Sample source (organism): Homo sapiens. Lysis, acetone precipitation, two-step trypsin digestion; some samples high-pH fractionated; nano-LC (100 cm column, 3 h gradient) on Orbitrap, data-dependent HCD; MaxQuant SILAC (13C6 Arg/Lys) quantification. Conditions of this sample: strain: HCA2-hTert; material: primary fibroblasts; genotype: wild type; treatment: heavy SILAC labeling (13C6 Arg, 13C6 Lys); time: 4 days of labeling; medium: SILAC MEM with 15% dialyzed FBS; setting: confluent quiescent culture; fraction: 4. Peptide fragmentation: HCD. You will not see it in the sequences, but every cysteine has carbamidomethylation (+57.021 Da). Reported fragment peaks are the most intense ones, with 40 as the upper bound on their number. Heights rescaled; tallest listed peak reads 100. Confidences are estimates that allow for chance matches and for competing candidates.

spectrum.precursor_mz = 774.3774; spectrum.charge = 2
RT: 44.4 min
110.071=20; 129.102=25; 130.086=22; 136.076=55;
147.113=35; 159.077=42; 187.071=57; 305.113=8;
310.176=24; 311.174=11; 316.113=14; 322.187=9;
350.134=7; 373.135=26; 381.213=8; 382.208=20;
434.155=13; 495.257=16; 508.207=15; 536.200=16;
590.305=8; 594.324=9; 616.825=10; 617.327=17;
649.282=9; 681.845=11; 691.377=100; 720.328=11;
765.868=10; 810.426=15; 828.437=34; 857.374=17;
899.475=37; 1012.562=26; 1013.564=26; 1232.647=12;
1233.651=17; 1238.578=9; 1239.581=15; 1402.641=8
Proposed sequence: DAEGYLAHPVNAYK [confident, 99%]
Mods: none | Chemical formula: C70H102N18O22 | Bonds covered: 12 of 13 | Observed mass: 1546.740 Da
Peaks accounted for: imm(H) = 110.071 | y1-H2O+ = 129.102 | y1-NH3+ = 130.086 | imm(Y) = 136.076 | y1+ = 147.113 | a2+ = 159.077 | b2+ = 187.071 | y2+ = 310.176 | PVN internal = 311.174 | b3+ = 316.113 | LAH internal = 322.187 | EGY internal = 350.134 | b4+ = 373.135 | y3+ = 381.213 | PVNA internal = 382.208 | y4+ = 495.257 | a5+ = 508.207 | b5+ = 536.200 | y5+ = 594.324 | y11++ = 616.825 | b6+ = 649.282 | y6+ = 691.377 | precursor-NH3++ = 765.868 | y7+ = 828.437 | b8+ = 857.374 | y8+ = 899.475 | y9+ = 1012.562 | y9+ M+1 = 1013.564 | y11+ = 1232.647 | y11+ M+1 = 1233.651 | b12+ = 1238.578